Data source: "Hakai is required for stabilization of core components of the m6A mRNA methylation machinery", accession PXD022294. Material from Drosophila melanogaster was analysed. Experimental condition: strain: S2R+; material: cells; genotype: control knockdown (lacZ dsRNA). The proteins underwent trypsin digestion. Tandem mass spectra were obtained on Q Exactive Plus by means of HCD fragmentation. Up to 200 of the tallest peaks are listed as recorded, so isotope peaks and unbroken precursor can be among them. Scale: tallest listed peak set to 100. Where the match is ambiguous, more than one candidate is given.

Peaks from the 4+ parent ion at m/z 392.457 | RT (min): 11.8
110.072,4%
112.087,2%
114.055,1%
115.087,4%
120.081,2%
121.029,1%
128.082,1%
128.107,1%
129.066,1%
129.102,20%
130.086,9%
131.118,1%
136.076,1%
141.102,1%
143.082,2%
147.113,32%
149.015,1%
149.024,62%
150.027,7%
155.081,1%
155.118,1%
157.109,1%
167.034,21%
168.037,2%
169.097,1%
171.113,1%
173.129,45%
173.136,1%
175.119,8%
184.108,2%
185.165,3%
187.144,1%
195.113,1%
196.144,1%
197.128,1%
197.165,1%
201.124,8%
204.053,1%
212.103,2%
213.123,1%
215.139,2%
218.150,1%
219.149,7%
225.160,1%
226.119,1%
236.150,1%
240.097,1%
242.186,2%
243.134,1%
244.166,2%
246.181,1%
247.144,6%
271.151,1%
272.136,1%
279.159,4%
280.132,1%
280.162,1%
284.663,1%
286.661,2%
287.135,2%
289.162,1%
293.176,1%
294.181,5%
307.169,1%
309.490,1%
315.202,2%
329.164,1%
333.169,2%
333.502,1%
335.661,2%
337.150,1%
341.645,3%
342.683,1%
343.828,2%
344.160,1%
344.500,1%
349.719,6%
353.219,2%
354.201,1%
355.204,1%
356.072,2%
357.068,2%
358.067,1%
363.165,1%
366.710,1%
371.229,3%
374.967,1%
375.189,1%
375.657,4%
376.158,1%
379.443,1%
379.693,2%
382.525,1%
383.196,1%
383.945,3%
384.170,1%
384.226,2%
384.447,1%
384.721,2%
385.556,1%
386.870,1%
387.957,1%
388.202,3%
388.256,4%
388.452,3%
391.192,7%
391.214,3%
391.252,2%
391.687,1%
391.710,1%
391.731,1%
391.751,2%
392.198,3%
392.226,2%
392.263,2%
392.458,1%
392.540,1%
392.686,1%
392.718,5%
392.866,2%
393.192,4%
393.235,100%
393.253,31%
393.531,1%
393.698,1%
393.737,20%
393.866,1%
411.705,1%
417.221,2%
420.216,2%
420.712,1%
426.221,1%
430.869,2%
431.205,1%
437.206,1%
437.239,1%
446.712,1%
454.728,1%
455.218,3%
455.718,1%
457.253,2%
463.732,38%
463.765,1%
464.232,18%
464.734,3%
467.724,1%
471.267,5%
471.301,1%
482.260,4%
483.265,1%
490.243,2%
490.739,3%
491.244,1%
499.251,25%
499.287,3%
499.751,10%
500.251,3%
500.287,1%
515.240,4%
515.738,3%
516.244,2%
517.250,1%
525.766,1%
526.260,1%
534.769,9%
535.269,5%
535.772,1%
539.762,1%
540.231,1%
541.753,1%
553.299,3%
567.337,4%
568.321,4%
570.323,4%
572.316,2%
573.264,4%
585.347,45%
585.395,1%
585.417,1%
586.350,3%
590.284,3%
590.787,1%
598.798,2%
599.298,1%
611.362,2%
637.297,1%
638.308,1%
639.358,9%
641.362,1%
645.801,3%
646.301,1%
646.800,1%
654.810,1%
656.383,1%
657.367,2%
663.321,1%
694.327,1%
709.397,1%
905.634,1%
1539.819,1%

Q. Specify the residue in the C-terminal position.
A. It is arginine (R).

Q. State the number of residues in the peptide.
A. A total of 13 residues.

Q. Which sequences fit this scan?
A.
1. KLEQAASQREHNR	0.99

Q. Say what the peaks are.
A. 110.072 is immonium H, 112.087 is immonium R-NH3, 157.109 is y1-H2O, 175.119 is y1, 225.160 is b2-NH3, 242.186 is b2, 271.151 is y2-H2O, 272.136 is y2-NH3, 287.135 is int(ASQ), 289.162 is y2, 309.490 is y7 3+, 333.169 is y8 3+, 333.502 is y8 3+ isotope, 353.219 is b3-H2O, 354.201 is b3-NH3, 371.229 is b3, 387.957 is p-H2O 4+, 388.202 is p-NH3 4+, 388.452 is p-NH3 4+ isotope, 392.458 is p 4+, 411.705 is y6-NH3 2+, 420.216 is y6 2+, 426.221 is y3, 454.728 is y7-H2O 2+, 455.218 is y7-NH3 2+, 455.718 is y7-NH3 2+ isotope, 463.732 is y7 2+, 464.232 is y7 2+ isotope, 464.734 is y7 2+ 2nd isotope, 482.260 is b4-NH3, 483.265 is b4-NH3 isotope, 490.243 is y8-H2O 2+, 490.739 is y8-NH3 2+, 491.244 is y8-NH3 2+ isotope, 499.251 is y8 2+, 499.287 is b4, 499.751 is y8 2+ isotope, 500.251 is y8 2+ 2nd isotope, 500.287 is b4 isotope, 525.766 is y9-H2O 2+, 526.260 is y9-NH3 2+, 534.769 is y9 2+, 535.269 is y9 2+ isotope, 535.772 is y9 2+ 2nd isotope, 553.299 is b5-NH3, 570.323 is b5, 590.284 is y10-NH3 2+, 590.787 is y10-NH3 2+ isotope, 598.798 is y10 2+, 599.298 is y10 2+ isotope, 641.362 is b6, 654.810 is y11-NH3 2+, 663.321 is y11 2+
Probable co-eluting peptide: SINRPAK, charge 2, m/z 393.23; its peaks: 147.113 is y1, 201.124 is b2, 218.150 is y2, 315.202 is y3, 471.267 is b4, 471.301 is y4, 568.321 is b5, 585.347 is y5, 639.358 is b6